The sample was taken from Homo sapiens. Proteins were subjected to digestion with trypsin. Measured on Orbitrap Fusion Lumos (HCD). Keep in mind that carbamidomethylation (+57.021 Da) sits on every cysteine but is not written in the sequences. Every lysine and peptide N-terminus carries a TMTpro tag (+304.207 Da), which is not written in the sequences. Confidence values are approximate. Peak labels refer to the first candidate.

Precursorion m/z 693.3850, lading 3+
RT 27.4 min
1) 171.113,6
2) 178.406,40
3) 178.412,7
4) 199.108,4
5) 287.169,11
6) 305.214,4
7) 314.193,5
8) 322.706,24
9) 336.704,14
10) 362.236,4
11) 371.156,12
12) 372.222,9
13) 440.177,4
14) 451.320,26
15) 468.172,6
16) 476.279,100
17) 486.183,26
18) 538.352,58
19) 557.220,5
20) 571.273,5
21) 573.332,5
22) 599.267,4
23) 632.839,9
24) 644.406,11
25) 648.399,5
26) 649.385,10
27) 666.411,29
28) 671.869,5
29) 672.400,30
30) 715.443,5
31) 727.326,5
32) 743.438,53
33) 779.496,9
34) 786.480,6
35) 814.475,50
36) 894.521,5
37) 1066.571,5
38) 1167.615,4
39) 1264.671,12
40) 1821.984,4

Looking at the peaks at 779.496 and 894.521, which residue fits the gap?
Peak-to-peak difference 115.025; matches aspartate (D), residue mass 115.027.

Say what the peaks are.
476.279 is b2; 538.352 is y2; 743.438 is b5; 814.475 is b6; 672.400 is b4; 666.411 is y3; 486.183 is internal PTGDD; 451.320 is y1; 371.156 is internal PTGD; 1264.671 is y9; 644.406 is a4; 649.385 is y3-17; 779.496 is y4; 632.839 is y9^2+; 171.113 is internal VA; 786.480 is a6; 648.399 is y3-18; 573.332 is b3; 894.521 is y5; 715.443 is a5; 1066.571 is y7; 599.267 is internal PTGDDL; 362.236 is b1; 199.108 is internal PT; 305.214 is whole tag; 1167.615 is y8

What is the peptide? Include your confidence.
{"GNPVAAPTGDDLQSK": "99%"}

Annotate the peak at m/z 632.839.
m/z 632.839 is labelled y9^2+, which refers to the last 9 residues (PTGDDLQSK), charge 2+.

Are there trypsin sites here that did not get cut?
No.

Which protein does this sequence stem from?
Zinc finger protein 445 (ZNF445, P59923), residues 303 to 317.